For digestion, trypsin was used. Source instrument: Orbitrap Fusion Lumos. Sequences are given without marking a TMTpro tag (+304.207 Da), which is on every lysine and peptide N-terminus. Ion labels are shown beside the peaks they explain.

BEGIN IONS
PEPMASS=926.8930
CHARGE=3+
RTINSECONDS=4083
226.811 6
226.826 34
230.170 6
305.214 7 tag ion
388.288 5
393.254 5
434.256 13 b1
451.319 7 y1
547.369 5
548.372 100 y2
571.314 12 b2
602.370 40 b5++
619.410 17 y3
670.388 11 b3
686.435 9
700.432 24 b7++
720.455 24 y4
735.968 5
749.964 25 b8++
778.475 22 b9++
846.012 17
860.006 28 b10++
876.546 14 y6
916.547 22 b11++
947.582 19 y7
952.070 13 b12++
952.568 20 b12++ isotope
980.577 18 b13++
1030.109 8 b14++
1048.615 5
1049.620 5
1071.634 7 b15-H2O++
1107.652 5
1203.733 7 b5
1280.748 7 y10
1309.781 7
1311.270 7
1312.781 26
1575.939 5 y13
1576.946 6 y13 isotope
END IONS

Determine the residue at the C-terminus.
Lysine, i.e. K.

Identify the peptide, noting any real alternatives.
EHVTKPVVGYIAGVTAPK
ID confidence: 0.99

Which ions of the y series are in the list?
y1, y2, y3, y4, y6, y7, y10 and y13.

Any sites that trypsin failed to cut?
Zero missed sites.

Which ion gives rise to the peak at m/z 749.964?
m/z 749.964 is assigned as b8++, that is, the first 8 residues (EHVTKPVV), charge 2+.

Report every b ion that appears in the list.
b1, b2, b3, b5, b7, b8, b9, b10, b11, b12, b13 and b14.